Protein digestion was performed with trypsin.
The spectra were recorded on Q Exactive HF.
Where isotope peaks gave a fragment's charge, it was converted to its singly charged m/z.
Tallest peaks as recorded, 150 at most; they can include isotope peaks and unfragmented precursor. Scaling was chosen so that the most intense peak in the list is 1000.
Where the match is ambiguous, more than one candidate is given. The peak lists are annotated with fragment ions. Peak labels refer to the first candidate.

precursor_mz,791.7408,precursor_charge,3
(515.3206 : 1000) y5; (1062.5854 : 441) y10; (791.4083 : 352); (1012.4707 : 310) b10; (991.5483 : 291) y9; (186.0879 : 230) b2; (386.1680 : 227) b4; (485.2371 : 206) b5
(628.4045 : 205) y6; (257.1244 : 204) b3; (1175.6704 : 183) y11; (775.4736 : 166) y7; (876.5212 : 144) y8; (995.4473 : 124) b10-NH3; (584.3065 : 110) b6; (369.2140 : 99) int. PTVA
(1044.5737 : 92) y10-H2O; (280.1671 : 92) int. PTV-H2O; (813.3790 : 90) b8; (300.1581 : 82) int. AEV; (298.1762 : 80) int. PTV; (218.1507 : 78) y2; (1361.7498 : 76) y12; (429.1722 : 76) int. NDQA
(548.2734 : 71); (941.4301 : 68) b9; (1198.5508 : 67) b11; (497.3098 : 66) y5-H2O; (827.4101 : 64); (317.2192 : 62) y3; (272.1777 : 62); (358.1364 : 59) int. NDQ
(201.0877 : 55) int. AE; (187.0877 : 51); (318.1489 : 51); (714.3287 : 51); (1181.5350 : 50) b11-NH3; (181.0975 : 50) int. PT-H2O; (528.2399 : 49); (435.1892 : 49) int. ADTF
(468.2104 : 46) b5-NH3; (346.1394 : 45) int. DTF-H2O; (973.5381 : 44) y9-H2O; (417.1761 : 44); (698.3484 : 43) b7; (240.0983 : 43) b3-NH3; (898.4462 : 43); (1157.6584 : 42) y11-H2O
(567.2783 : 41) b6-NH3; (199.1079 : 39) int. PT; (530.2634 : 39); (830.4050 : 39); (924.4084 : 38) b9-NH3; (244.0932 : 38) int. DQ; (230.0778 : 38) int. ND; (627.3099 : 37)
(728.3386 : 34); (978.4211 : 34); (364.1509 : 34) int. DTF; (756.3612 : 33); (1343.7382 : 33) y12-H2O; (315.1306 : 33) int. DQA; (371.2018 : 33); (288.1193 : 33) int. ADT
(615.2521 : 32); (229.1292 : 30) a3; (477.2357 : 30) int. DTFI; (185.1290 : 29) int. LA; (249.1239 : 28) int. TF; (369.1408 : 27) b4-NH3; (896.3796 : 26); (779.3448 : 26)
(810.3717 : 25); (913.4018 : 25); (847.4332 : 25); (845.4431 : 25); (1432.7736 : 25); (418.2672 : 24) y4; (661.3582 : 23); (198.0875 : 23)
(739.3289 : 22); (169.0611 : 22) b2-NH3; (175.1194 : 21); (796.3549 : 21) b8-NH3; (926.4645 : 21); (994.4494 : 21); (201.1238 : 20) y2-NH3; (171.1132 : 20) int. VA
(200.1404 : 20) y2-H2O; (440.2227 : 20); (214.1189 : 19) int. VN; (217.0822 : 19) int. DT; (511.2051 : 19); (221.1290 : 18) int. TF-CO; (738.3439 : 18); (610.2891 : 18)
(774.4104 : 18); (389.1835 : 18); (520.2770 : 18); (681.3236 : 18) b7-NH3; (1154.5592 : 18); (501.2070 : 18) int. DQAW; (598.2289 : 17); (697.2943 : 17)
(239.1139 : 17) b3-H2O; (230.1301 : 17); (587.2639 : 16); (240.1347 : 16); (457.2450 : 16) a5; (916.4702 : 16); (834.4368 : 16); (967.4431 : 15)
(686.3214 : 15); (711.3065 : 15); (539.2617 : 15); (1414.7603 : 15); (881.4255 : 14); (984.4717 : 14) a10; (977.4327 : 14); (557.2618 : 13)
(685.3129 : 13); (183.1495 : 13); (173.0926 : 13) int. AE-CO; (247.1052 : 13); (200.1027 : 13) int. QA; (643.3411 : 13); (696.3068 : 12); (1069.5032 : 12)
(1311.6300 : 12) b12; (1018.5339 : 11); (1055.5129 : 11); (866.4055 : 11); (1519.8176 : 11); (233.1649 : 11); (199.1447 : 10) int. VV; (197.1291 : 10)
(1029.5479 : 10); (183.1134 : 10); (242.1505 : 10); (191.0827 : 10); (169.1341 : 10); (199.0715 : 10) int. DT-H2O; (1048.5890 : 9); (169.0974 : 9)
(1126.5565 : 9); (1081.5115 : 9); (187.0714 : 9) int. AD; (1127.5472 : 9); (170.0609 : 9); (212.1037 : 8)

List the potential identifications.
{"NAAEVVNDQAWLADTFIPTVAK": "99%"}

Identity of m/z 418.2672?
m/z 418.2672 is identified as y4, representing the last 4 residues (TVAK), charge 1+.

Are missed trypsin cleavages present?
None present.